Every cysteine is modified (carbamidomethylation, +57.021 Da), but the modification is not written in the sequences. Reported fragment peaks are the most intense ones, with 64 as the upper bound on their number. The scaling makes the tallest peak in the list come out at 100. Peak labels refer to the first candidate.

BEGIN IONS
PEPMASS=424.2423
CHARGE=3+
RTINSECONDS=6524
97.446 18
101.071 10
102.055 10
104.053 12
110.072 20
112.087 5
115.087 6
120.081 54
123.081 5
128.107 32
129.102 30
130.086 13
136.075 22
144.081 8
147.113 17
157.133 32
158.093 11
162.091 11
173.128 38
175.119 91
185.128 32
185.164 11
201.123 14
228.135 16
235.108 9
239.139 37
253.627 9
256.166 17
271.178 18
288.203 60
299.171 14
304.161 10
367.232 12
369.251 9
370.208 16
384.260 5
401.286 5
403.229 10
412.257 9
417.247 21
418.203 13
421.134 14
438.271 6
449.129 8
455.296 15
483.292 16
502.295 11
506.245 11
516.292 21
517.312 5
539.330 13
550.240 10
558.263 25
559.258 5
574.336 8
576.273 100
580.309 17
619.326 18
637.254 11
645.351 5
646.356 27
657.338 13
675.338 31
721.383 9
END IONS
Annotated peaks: y1 175.119, y3 418.203, y5 576.273, y6 675.338, b3 228.135, b4 299.171, b5 412.257, b6 483.292, y1-NH3 158.093, y5-H2O 558.263, a4 271.178, a5 384.260, a6 455.296, int. ALA 256.166, int. LALA 369.251, imm(Q) 101.071, imm(R-NH3) 112.087
Interpretation: GGLALALVGTQDR - 0.99
Modifications: none | Formula: C54H95N17O18 | Theoretical neutral mass: 1269.7041 Da | Precursor mass error: +0.8 ppm | Matched intensity: 34% | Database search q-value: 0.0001 | Source protein: Arf-GAP with GTPase, ANK repeat and PH domain-containing protein 2 (Agap2, Q3UHD9) | Protein's organism: Mus musculus | Observed mass: 1269.705 Da | Residues the ladder does not order: G1-L3, G9-T10, Q11-D12

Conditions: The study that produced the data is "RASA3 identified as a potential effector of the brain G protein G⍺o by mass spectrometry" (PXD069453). The sample was obtained from Mus musculus. Sample details: material: whole brain lysate immunoprecipitate; treatment: anti-Gαo IP, GTPγS; dose: 100 µM nucleotide; extract: gel plug in-gel tryptic digest. enzyme=trypsin. Tandem mass spectra were obtained on Q Exactive Plus by means of HCD fragmentation.